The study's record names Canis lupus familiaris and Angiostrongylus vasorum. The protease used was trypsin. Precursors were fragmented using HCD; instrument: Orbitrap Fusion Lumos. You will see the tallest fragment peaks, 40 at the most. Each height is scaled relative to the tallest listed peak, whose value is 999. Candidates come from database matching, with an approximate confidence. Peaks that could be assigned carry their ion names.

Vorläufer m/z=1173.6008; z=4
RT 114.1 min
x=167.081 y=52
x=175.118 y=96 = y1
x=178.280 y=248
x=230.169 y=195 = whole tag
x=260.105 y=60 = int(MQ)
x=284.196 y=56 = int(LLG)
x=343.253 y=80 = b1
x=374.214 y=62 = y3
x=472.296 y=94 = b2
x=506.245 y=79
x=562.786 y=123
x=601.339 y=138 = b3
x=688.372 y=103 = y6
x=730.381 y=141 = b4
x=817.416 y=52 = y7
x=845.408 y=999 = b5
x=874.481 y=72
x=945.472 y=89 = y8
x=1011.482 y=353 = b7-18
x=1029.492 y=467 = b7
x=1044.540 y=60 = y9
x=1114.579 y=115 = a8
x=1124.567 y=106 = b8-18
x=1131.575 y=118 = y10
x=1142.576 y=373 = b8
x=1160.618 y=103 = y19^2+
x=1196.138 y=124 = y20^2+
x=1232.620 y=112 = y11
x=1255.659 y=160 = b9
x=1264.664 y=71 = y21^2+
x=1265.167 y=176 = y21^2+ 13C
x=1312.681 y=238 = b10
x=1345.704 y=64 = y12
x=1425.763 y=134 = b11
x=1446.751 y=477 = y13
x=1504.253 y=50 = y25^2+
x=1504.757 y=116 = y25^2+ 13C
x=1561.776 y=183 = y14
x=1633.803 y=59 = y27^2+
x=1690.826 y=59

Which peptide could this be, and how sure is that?
[TMT6plex]-LEEEDPSLLGLMQGYMQHATK[TMT6plex]TAQDTLTSVQESQVAQR
Match confidence: 99%
Close rivals: none close

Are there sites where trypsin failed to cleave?
Uncut after K21; total 1.

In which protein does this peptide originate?
Apolipoprotein C-III (APOC3, P12279, Canis lupus), residues 21 to 58.